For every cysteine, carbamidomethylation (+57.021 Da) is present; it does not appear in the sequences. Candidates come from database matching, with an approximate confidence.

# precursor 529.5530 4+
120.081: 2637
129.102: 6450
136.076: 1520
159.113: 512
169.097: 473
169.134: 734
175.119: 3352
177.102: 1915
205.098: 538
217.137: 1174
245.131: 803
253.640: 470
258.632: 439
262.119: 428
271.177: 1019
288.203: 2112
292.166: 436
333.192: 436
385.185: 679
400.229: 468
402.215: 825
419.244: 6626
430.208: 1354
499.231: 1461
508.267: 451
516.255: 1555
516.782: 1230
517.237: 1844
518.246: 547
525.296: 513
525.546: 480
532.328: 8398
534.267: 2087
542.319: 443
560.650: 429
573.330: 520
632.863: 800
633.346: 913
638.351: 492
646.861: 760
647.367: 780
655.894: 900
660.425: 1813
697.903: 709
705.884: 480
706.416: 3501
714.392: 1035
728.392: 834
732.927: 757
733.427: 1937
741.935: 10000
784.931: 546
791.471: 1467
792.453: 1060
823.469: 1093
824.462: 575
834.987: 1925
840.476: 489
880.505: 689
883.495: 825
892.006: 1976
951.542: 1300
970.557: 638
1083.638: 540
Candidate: KGFNSVATARIFYKLMLR (0.99)
Precursor error: +0.3 ppm
Intensity explained: 79%
Species: Homo sapiens
Neutral mass: 2114.183 Da
Residues the ladder does not order: K1-F3, A9-R10
Ions assigned: 741.935 (y12++) | 532.328 (y4) | 419.244 (y3) | 706.416 (y11++) | 175.119 (y1) | 120.081 (F immonium) | 288.203 (y2) | 534.267 (b5) | 892.006 (y15++) | 733.427 (y12-NH3++) | 834.987 (y14++) | 177.102 (GF-CO internal) | 517.237 (b5-NH3) | 660.425 (y5) | 516.255 (b5-H2O) | 136.076 (Y immonium) | 791.471 (y13++) | 430.208 (b4-NH3) | 516.782 (b10++) | 217.137 (LM-CO internal) | 271.177 (y2-NH3) | 655.894 (y10++) | 728.392 (b13++) | 402.215 (y3-NH3) | 883.495 (y15-NH3++) | 245.131 (LM internal) | 647.367 (b12++ isotope) | 646.861 (b12++) | 732.927 (y12-H2O++) | 697.903 (y11-NH3++) | 970.557 (y7) | 1083.638 (y8) | 205.098 (GF internal) | 573.330 (b11++) | 525.296 (p-NH3++++) | 638.351 (b12-NH3++) | 840.476 (b15-NH3++) | 525.546 (p-NH3++++ isotope) | 169.097 (b2-NH3) | 400.229 (ATAR internal) | 508.267 (b10-NH3++) | 542.319 (y8++) | 258.632 (b5-H2O++) | 292.166 (YK internal) | 333.192 (b3) | 262.119 (FN internal)

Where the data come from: Species: Homo sapiens. enzyme=trypsin. MS2 fragmentation method: HCD.